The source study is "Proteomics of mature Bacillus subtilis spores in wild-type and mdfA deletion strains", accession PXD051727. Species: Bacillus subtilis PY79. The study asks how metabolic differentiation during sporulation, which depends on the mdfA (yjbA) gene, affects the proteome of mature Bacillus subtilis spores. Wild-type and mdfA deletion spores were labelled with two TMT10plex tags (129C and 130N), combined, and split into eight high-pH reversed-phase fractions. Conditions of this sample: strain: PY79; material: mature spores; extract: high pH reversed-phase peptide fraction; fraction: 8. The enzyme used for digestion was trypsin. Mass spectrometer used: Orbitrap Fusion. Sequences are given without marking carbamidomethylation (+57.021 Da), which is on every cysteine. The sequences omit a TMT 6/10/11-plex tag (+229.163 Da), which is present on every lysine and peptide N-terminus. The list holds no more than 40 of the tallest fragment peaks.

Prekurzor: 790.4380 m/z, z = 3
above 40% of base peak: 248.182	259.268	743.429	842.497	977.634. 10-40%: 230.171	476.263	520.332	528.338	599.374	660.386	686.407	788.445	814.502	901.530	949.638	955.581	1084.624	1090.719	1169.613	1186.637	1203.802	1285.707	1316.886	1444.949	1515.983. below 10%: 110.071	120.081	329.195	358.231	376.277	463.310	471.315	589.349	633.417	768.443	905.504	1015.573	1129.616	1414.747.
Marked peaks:
329.195  y3 +GPR
476.263  y4 +F
589.349  y5 +I
660.386  y6 +A
788.445  y7 +Q
901.530  y8 +I
1015.573  y9 +N
1129.616  y10 +N
1186.637  y11 +G
1285.707  y12 +V
1414.747  y13 +E
358.231  b1 +Q
471.315  b2 +L
528.338  b3 +G
599.374  b4 +A
686.407  b5 +S
743.429  b6 +G
842.497  b7 +V
955.581  b8 +L
1084.624  b9 +E
1169.613  y11-17
814.502  a7
120.081  imm. F
230.171  intact tag
Candidate peptides:
- QLGASGVLEVGNNIQAIFGPR, probability 0.90
Formula: C102[13C]4H174N29[15N]O31; Monoisotopic mass: 2368.3066 Da; Mass error: -6.1 ppm; Matched intensity: 52%; Protein: PTS system glucose-specific EIICBA component (ptsG, P20166); Residues: 482-502; Protein's organism: Bacillus subtilis; Order taken from the database: G19-R21